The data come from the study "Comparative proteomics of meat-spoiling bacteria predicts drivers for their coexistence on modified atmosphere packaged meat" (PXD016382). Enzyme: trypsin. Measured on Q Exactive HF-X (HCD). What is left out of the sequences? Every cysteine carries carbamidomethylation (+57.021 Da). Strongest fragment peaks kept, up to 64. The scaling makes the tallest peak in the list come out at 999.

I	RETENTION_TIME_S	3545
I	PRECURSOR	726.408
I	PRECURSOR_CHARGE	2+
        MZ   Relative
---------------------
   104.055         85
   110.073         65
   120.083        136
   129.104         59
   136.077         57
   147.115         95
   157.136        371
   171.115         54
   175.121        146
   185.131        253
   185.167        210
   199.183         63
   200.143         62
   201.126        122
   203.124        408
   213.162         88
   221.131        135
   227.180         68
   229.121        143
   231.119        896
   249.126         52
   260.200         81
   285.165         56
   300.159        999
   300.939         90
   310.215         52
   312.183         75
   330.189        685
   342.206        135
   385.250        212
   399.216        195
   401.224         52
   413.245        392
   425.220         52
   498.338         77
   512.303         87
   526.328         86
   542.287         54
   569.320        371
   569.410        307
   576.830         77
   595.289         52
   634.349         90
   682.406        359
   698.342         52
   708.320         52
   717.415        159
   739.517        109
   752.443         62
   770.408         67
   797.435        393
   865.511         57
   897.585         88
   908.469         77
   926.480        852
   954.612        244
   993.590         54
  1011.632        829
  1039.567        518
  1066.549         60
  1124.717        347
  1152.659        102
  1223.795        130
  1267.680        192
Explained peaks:
| m/z | ion |
|---|---|
| 300.159 | b3 |
| 926.480 | y8 |
| 1039.567 | y9 |
| 797.435 | y7 |
| 413.245 | b4 |
| 157.136 | a2 |
| 569.320 | y5 |
| 682.406 | y6 |
| 185.131 | b2 |
| 385.250 | a4 |
| 399.216 | y3 |
| 1267.680 | y11 |
| 175.121 | y1 |
| 229.121 | LD internal |
| 342.206 | LDL internal |
| 201.126 | LS internal |
| 1152.659 | y10 |
| 634.349 | y11^2 |
| 512.303 | y4 |
| 526.328 | b5 |
| 576.830 | y10^2 |
| 908.469 | y8-H2O |
| 498.338 | a5 |
| 312.183 | y2 |
| 227.180 | LL internal |
| 770.408 | b7 |
| 110.073 | immonium H |
| 199.183 | LL-CO internal |
| 171.115 | LG internal |
Sequences that fit:
1. ALDLLEDLGLSHR, 99%
PTMs: none | Elemental formula: C63H106N18O21 | Calculated mass: 1450.7780 Da | Share of listed intensity explained: 53% | Bonds covered: 11 of 12 | Protein: ABC transporter ATP-binding protein (RAK27_06180, A0AAW9K146) | Measured neutral mass: 1450.801 Da | Order taken from the database: A1-L2